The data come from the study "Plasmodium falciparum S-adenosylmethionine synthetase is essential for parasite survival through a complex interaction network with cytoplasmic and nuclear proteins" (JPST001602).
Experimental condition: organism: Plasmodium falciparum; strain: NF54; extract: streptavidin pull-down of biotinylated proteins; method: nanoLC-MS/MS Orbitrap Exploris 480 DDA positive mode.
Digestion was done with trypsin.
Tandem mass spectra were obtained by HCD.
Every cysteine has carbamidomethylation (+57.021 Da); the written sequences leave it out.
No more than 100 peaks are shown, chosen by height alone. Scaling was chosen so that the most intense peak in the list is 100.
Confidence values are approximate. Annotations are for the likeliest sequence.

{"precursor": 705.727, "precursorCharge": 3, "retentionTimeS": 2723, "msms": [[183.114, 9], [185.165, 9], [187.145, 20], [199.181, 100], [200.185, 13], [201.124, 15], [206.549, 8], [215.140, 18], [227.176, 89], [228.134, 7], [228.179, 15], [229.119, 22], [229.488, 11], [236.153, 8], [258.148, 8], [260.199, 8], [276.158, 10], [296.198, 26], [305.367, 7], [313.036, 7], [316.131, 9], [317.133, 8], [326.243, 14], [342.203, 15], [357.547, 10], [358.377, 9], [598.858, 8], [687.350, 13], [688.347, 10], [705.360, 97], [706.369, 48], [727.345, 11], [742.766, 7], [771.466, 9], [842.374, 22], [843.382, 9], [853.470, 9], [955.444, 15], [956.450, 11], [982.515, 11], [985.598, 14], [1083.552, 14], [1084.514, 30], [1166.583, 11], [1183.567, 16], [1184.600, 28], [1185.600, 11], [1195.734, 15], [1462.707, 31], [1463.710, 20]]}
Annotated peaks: y2 260.199; y3^2+ 187.145; y7 853.470; y8 982.515; y9 1083.552; y10 1184.600; y12 1462.707; b2 227.176; b3 326.243; y10-18 1166.583; a2 199.181; internal VT-18 183.114; internal VT 201.124; internal TL 215.140; internal LD 229.119; internal LLD 342.203; a2 13C 200.185; b2 13C 228.179; y10 13C 1185.600; y12 13C 1463.710
Interpretation: IIVTLLDYTTEDVEHILK
Estimated confidence: 0.99
Mods: none | Molecular formula: C97H159N21O31 | Matched intensity: 50% | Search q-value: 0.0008